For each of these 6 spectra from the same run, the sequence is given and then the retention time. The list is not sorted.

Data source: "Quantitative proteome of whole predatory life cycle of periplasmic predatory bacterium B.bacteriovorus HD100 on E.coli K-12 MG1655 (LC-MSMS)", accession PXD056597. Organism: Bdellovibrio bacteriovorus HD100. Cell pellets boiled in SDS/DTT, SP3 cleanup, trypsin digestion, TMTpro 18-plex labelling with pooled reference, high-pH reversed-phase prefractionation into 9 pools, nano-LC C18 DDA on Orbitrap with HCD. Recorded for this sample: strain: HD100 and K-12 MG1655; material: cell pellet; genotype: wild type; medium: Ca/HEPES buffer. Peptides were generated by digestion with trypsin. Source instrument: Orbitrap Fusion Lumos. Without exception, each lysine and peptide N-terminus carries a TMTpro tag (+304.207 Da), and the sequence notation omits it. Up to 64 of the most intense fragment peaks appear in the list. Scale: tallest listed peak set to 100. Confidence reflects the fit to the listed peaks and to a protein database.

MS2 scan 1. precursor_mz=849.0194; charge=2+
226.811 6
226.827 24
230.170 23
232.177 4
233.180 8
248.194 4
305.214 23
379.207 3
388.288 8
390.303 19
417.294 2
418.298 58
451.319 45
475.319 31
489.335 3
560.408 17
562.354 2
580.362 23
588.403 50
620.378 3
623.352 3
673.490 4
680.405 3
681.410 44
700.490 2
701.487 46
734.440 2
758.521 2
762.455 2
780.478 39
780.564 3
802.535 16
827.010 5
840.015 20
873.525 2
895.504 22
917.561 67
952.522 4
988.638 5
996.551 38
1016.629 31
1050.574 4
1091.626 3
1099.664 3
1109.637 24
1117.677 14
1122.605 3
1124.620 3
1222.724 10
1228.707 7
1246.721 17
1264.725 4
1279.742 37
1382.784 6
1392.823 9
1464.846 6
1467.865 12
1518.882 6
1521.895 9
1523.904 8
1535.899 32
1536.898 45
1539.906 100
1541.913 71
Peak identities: 451.319 -> y(1) +K | 580.362 -> y(2) +E | 681.410 -> y(3) +T | 780.478 -> y(4) +V | 895.504 -> y(5) +D | 996.551 -> y(6) +T | 1109.637 -> y(7) +L | 1222.724 -> y(8) +L | 1279.742 -> y(9) +G | 418.298 -> b(1) +L | 475.319 -> b(2) +G | 588.403 -> b(3) +L | 701.487 -> b(4) +L | 802.535 -> b(5) +T | 917.561 -> b(6) +D | 1016.629 -> b(7) +V | 1117.677 -> b(8) +T | 1246.721 -> b(9) +E | 562.354 -> y(2)-H2O | 1091.626 -> y(7)-H2O | 1099.664 -> b(8)-H2O | 1228.707 -> b(9)-H2O | 390.303 -> a(1) | 560.408 -> a(3) | 673.490 -> a(4) | 988.638 -> a(7) | 840.015 -> p-H2O++ | 305.214 -> intact tag
ID: LGLLTDVTEK
Estimated probability: 99%
Lower-ranked matches: none
RT: 83.3 min

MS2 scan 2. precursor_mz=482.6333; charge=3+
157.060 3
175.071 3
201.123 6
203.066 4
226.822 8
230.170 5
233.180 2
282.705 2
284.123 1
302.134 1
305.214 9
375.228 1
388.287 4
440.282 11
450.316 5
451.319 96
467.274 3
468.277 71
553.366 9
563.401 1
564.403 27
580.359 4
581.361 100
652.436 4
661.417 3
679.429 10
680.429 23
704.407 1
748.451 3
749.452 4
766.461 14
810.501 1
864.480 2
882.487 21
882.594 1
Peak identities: 451.319 -> y(1) +K | 564.403 -> y(2) +L | 282.705 -> y(2)++ | 679.429 -> y(3) +D | 766.461 -> y(4) +S | 468.277 -> b(1) +Y | 581.361 -> b(2) +L | 680.429 -> b(3) +V | 882.487 -> b(5) +SD | 661.417 -> y(3)-H2O | 748.451 -> y(4)-H2O | 749.452 -> b(4)-H2O | 864.480 -> b(5)-H2O | 440.282 -> a(1) | 553.366 -> a(2) | 652.436 -> a(3) | 175.071 -> int(SD-CO) | 203.066 -> int(SD) | 284.123 -> int(VSD-H2O) | 302.134 -> int(VSD) | 305.214 -> intact tag
ID: YLVSDLK
Estimated probability: 95%
Lower-ranked matches: none
RT: 70.7 min

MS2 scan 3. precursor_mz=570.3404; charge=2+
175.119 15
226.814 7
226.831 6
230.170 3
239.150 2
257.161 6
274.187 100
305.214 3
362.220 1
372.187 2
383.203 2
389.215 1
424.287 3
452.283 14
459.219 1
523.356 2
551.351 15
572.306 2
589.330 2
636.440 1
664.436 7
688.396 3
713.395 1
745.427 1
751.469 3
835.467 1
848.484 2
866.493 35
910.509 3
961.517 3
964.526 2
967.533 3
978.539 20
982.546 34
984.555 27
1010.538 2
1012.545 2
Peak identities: 175.119 -> y(1) +R | 274.187 -> y(2) +V | 389.215 -> y(3) +D | 589.330 -> y(5) +LS | 688.396 -> y(6) +V | 452.283 -> b(1) +F | 551.351 -> b(2) +V | 664.436 -> b(3) +L | 751.469 -> b(4) +S | 866.493 -> b(5) +D | 257.161 -> y(2)-NH3 | 372.187 -> y(3)-NH3 | 459.219 -> y(4)-NH3 | 572.306 -> y(5)-NH3 | 848.484 -> b(5)-H2O | 424.287 -> a(1) | 523.356 -> a(2) | 636.440 -> a(3) | 305.214 -> intact tag
ID: FVLSDVR
Estimated probability: 99%
Lower-ranked matches: none
RT: 67.7 min

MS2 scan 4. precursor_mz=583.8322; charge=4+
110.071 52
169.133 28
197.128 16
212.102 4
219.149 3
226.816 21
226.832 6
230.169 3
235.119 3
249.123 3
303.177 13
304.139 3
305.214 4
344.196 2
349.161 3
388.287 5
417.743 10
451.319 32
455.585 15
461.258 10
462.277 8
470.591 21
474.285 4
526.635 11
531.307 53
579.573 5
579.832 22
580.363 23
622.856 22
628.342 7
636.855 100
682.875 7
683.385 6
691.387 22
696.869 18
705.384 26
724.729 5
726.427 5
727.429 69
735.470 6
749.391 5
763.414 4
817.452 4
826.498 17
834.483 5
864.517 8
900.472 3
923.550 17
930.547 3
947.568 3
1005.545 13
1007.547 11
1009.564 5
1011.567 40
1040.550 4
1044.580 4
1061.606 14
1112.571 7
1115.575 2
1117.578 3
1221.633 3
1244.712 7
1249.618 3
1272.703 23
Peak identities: 451.319 -> y(1) +K | 580.363 -> y(2) +E | 727.429 -> y(3) +F | 826.498 -> y(4) +V | 923.550 -> y(5) +P | 462.277 -> y(5)++ | 834.483 -> b(4) | 417.743 -> b(4)++ | 947.568 -> b(5) +I | 474.285 -> b(5)++ | 1061.606 -> b(6) +N | 531.307 -> b(6)++ | 579.832 -> b(7)++ +P | 1272.703 -> b(8) +N | 636.855 -> b(8)++ | 705.384 -> b(9)++ +H | 470.591 -> b(9)+++ | 817.452 -> b(4)-NH3 | 1044.580 -> b(6)-NH3 | 628.342 -> b(8)-NH3++ | 696.869 -> b(9)-NH3++ | 1244.712 -> a(8) | 579.573 -> p-NH3++++ | 169.133 -> int(PV-CO) | 197.128 -> int(PV) | 212.102 -> int(NP) | 235.119 -> int(HP) | 344.196 -> int(PVF) | 349.161 -> int(PNH) | 110.071 -> Imm-H | 305.214 -> intact tag
ID: RIMEINPNHPVFEK
Estimated probability: 99%
Lower-ranked matches: none
RT: 63.4 min

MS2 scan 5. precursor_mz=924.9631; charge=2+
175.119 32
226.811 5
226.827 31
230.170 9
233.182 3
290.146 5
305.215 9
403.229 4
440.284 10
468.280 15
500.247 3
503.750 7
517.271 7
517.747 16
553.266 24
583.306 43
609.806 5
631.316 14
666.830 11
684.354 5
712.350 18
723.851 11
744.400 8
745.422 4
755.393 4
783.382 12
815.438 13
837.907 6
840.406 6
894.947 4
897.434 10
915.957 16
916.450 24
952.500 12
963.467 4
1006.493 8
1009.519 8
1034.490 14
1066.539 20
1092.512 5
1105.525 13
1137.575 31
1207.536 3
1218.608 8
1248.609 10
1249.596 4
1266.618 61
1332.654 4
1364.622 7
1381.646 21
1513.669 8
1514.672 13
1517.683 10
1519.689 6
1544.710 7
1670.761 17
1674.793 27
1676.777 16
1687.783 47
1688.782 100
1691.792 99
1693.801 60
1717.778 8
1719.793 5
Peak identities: 175.119 -> y(1) +R | 290.146 -> y(2) +D | 403.229 -> y(3) +I | 517.271 -> y(4) +N | 631.316 -> y(5) +N | 744.400 -> y(6) +I | 815.438 -> y(7) +A | 952.500 -> y(8) +H | 1009.519 -> y(9) +G | 1066.539 -> y(10) +G | 1137.575 -> y(11) +A | 1266.618 -> y(12) +E | 1381.646 -> y(13) +D | 468.280 -> b(1) +Y | 583.306 -> b(2) +D | 712.350 -> b(3) +E | 783.382 -> b(4) +A | 840.406 -> b(5) +G | 897.434 -> b(6) +G | 1034.490 -> b(7) +H | 517.747 -> b(7)++ | 1105.525 -> b(8) +A | 553.266 -> b(8)++ | 1218.608 -> b(9) +I | 609.806 -> b(9)++ | 1332.654 -> b(10) +N | 666.830 -> b(10)++ | 723.851 -> b(11)++ +N | 1674.793 -> b(13) +ID | 837.907 -> b(13)++ | 500.247 -> y(4)-NH3 | 1248.609 -> y(12)-H2O | 1249.596 -> y(12)-NH3 | 1364.622 -> y(13)-NH3 | 440.284 -> a(1) | 684.354 -> a(3) | 755.393 -> a(4) | 1006.493 -> a(7) | 915.957 -> p-H2O++ | 916.450 -> p-NH3++ | 305.215 -> intact tag
ID: YDEAGGHAINNIDR
Estimated probability: 99%
Lower-ranked matches: none
RT: 42.2 min

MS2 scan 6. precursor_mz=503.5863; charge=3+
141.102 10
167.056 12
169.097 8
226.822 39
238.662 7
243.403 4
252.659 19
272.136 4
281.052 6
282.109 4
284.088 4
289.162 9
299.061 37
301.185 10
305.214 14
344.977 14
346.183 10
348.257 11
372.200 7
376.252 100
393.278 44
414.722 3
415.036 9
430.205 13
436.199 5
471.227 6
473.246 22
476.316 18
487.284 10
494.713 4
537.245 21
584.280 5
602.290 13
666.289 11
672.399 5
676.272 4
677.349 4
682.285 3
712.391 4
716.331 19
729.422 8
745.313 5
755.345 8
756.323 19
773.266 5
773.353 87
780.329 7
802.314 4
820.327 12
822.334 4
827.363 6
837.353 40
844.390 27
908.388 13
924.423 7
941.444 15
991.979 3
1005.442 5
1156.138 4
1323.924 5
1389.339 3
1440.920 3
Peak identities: 289.162 -> y(2) +NR | 436.199 -> y(3) +M(+15.99) | 537.245 -> y(4) +T | 666.289 -> y(5) +E | 780.329 -> y(6) +N | 837.353 -> y(7) +G | 908.388 -> y(8) +A | 1005.442 -> y(9) +P | 376.252 -> b(1) +A | 672.399 -> b(4) +QPA | 729.422 -> b(5) +G | 272.136 -> y(2)-NH3 | 372.200 -> y(3)-CH4SO | 473.246 -> y(4)-CH4SO | 602.290 -> y(5)-CH4SO | 716.331 -> y(6)-CH4SO | 773.353 -> y(7)-CH4SO | 820.327 -> y(7)-NH3 | 844.390 -> y(8)-CH4SO | 941.444 -> y(9)-CH4SO | 494.713 -> y(9)-NH3++ | 487.284 -> b(2)-NH3 | 712.391 -> b(5)-NH3 | 348.257 -> a(1) | 476.316 -> a(2) | 305.214 -> intact tag
ID: AQPAGNETM(+15.99)NR
Estimated probability: 99%
Lower-ranked matches: none
RT: 23.4 min